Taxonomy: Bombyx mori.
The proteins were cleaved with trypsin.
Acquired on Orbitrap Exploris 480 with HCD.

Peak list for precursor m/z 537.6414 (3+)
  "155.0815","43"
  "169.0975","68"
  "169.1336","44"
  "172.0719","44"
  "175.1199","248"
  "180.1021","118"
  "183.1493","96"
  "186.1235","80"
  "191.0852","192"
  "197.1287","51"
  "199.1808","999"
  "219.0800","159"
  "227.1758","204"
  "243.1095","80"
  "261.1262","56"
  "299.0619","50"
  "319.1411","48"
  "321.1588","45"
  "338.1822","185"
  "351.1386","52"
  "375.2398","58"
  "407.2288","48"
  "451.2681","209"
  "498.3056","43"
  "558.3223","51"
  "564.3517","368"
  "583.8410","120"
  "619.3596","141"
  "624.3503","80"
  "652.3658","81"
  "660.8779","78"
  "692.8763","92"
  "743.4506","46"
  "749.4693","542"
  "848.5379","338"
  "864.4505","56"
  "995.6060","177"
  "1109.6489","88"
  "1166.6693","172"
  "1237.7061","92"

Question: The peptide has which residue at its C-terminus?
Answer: It is arginine (R).

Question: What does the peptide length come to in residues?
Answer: The peptide is 13 residues long.

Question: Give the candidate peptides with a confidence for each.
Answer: LIM(ox)AGNFVK(cam)LIYR (confidence 90%)

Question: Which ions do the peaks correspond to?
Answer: 172.0719 = int(GN) | 175.1199 = y_1 | 191.0852 = int(M(ox)A-CO) | 199.1808 = a_2 | 219.0800 = int(M(ox)A) | 227.1758 = b_2 | 243.1095 = int(AGN) | 261.1262 = int(IM(ox)) | 319.1411 = int(GNF) | 321.1588 = y_2-NH3 | 338.1822 = y_2 | 375.2398 = y_5^2 | 451.2681 = y_3 | 498.3056 = y_7^2 | 564.3517 = y_4 | 583.8410 = y_9^2 | 619.3596 = y_10^2 | 660.8779 = y_11-CH4SO^2 | 692.8763 = y_11^2 | 749.4693 = y_5 | 848.5379 = y_6 | 995.6060 = y_7 | 1109.6489 = y_8 | 1166.6693 = y_9 | 1237.7061 = y_10